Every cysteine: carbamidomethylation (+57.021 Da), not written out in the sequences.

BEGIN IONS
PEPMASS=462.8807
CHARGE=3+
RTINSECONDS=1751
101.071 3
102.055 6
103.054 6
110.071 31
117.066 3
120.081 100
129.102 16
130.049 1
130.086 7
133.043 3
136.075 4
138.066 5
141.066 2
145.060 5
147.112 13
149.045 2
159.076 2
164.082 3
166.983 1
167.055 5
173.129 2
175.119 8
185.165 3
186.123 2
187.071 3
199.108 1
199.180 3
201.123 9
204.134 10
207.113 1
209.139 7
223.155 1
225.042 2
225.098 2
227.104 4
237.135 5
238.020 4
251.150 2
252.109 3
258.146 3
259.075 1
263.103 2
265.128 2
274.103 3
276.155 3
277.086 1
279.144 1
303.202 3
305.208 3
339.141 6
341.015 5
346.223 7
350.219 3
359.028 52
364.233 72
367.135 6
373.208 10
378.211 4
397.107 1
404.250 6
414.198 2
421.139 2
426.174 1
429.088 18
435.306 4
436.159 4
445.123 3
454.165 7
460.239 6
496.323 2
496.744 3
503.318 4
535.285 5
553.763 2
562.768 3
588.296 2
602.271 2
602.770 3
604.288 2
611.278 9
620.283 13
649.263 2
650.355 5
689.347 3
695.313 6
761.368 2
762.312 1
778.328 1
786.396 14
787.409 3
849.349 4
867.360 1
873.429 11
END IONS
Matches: {"FN(+0.98)GGHSPTQSPEK": "confident, 99%"}
PTMs: deamidation on N2; Backbone bonds with an ion: 10 of 12; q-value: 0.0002; Taxon: Mus musculus
Fragment annotation: y1 = 147.112, y2 = 276.155, y3 = 373.208, y4 = 460.239, y5 = 588.296, y6 = 689.347, y7 = 786.396, y8 = 873.429, y11 2+ = 562.768, y12 2+ = 620.283, b2 = 263.103, y1-H2O = 129.102, y1-NH3 = 130.086, y2-H2O = 258.146, y9-H2O 2+ = 496.744, y11-H2O 2+ = 553.763, y12-H2O 2+ = 611.278, int(GGH) = 252.109, int(GGHS) = 339.141, int(N(+0.98)GGH) = 367.135, int(SPTQ) = 414.198, Imm-Q = 101.071, Imm-E = 102.055, Imm-H = 110.071, Imm-F = 120.081

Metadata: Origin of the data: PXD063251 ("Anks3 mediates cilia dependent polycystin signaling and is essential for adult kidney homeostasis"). The sample analysed here came from Mus musculus. The digesting enzyme was trypsin. Note that the instrument was Q Exactive Plus.